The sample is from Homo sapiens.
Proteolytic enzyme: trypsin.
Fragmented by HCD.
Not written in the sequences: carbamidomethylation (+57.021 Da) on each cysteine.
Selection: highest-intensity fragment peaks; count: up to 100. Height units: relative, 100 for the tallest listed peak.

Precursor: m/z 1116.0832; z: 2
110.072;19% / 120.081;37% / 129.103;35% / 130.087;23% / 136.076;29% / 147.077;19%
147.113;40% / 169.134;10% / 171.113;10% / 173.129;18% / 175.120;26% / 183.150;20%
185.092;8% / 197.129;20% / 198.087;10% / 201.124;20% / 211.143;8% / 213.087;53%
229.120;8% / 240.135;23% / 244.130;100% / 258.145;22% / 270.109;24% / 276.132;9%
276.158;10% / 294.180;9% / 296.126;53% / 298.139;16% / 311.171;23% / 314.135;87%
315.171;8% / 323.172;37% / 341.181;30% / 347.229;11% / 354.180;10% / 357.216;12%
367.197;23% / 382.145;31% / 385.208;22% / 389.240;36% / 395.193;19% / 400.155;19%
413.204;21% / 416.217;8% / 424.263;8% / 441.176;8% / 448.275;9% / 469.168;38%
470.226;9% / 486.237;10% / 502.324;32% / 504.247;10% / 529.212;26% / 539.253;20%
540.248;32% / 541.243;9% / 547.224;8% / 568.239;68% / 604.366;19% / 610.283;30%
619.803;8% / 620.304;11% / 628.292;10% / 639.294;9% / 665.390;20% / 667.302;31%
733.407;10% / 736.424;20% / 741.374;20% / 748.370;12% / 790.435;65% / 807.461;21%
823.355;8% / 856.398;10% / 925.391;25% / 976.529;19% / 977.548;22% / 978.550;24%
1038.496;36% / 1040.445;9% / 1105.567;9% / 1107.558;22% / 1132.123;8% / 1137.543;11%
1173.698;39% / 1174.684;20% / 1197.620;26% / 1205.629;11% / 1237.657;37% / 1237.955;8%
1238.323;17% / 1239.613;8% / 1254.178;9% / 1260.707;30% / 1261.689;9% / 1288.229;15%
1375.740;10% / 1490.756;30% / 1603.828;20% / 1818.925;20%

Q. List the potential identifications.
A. PDTVGSALN[+0.9840]DSPVGLAAYILEK
Confidence: 0.99

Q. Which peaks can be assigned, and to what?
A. {"int. VGS": 244.130, "b3": 314.135, "y7-NH3": 790.435, "b3-H2O": 296.126, "b2": 213.087, "y1": 147.113, "y11": 1173.698, "y3": 389.240, "y1-H2O": 129.103, "y4": 502.324, "y14": 1490.756, "b7-H2O": 610.283, "y12": 1260.707, "int. SPVG": 341.181, "imm. Y": 136.076, "y9 13C": 978.550, "y1-NH3": 130.087, "a4": 385.208, "precursor-NH3++": 1107.558, "y9": 977.548, "y2-H2O": 258.145, "b4": 413.204, "y7": 807.461, "y5": 665.390, "y18": 1818.925, "y6": 736.424, "b8": 741.374, "y15": 1603.828, "b6-H2O": 539.253, "b4-H2O": 395.193, "y2": 276.158, "y13": 1375.740, "b7": 628.292, "b9": 856.398, "b5": 470.226, "b11-H2O": 1040.445, "a2": 185.092}

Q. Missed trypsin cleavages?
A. None were missed.